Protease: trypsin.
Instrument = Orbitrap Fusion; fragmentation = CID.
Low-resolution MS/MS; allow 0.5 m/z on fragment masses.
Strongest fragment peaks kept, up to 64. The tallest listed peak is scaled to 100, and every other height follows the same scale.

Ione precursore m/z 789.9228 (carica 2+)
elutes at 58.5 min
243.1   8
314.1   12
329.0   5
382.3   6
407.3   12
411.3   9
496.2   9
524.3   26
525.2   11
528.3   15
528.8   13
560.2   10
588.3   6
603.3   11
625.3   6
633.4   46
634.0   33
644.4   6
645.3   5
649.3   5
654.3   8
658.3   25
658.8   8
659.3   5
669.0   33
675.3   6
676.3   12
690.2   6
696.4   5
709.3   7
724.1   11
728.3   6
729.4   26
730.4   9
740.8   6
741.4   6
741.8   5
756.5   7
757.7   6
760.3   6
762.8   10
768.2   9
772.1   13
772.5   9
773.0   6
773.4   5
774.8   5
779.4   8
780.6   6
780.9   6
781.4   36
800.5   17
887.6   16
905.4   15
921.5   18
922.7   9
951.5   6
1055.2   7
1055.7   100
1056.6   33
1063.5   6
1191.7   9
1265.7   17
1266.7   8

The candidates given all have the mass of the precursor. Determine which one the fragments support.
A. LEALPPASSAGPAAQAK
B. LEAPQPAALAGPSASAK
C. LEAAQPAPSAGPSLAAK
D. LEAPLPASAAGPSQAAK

LEAPLPASAAGPSQAAK, option D.

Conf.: 0.99
Peak annotations: {"658.3": "y7", "729.4": "y8", "800.5": "y9", "887.6": "y10", "1055.7": "y12", "528.3": "y12(2+)", "1265.7": "y14", "633.4": "y14(2+)", "669.0": "y15(2+)", "243.1": "b2", "314.1": "b3", "411.3": "b4", "524.3": "b5", "779.4": "b8", "921.5": "b10", "603.3": "b6-H2O", "496.2": "a5", "780.9": "p-H2O(2+)", "525.2": "b5+i", "730.4": "y8+i", "922.7": "b10+i", "1056.6": "y12+i", "1266.7": "y14+i"}